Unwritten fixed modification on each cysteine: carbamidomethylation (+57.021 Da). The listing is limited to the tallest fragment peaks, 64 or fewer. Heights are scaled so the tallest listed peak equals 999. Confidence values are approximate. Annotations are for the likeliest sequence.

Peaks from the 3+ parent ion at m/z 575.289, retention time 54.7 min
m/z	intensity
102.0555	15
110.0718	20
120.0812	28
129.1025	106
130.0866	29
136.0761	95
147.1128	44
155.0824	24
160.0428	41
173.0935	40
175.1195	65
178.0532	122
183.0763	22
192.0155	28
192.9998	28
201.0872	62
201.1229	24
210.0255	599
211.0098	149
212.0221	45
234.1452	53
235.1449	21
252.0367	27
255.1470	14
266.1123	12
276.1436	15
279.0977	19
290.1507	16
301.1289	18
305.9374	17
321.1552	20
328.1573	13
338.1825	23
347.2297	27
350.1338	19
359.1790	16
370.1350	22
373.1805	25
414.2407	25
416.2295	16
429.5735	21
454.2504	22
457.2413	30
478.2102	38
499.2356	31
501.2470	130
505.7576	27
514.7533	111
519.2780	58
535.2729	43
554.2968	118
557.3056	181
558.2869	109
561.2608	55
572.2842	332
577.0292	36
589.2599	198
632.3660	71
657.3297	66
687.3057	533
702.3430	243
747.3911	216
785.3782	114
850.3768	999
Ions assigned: Imm-E = 102.06, y1-18 = 129.10, y1-17 = 130.09, y1 = 147.11, y2 = 234.15, y3 = 347.23, y5 = 519.28, a5 = 561.26, b5 = 589.26, y6 = 632.37, b6 = 702.34, y7 = 747.39, b7-64 = 785.38
Best hit: SSREELM[Oxidation]KDIGDLSK
Confidence: firm
Theoretical neutral mass: 1722.8458 Da
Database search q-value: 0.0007
Measured neutral mass: 1722.845 Da

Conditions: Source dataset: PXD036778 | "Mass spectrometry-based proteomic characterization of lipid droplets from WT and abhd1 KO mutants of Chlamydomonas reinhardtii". The biological material was derived from Chlamydomonas reinhardtii. Sample details: material: isolated lipid droplets; treatment: nitrogen starvation; genotype: abhd1-1 knockout. Digestion protease: trypsin. Spectrometer: Q Exactive HF.